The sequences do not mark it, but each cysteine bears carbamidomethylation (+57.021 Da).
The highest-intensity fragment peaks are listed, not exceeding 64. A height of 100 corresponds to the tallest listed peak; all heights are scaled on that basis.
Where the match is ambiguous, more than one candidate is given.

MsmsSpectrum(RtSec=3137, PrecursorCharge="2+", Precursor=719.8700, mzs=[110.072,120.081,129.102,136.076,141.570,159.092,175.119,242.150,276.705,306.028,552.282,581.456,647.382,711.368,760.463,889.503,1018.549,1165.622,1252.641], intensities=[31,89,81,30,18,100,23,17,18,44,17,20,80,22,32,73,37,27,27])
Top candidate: WSFEELGSLSRK
Assignment confidence: 99%
Also possible: none in contention
Error: +0.2 ppm | Bonds covered: 6 of 11 | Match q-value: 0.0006 | From protein: Acyl-coenzyme A synthetase ACSM3, mitochondrial (ACSM3, Q53FZ2) | Position in protein: 95-106 | Species: Homo sapiens | Precursor neutral mass: 1437.725 Da | Order not shown by the fragments: G7-K12
Fragment matches: 120.081 immonium F, 129.102 y1-18, 159.092 immonium W, 647.382 y6, 760.463 y7, 889.503 y8, 1018.549 y9, 1165.622 y10, 1252.641 y11

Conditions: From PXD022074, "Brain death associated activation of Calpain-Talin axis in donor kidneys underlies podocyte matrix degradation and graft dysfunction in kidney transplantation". The biological material was derived from Homo sapiens. The study asks whether proteolytic degradation of podocyte cytoskeletal proteins in kidneys donated after brain death relates to post-transplant graft dysfunction. Pooled donor kidney biopsies from suboptimal and good outcome groups were separated by SDS-PAGE, and gel lanes were cut into slices for protein topography and migration analysis (PROTOMAP). Each pool was run in two aliquot lanes. enzyme=trypsin. The spectra were recorded on Q Exactive HF.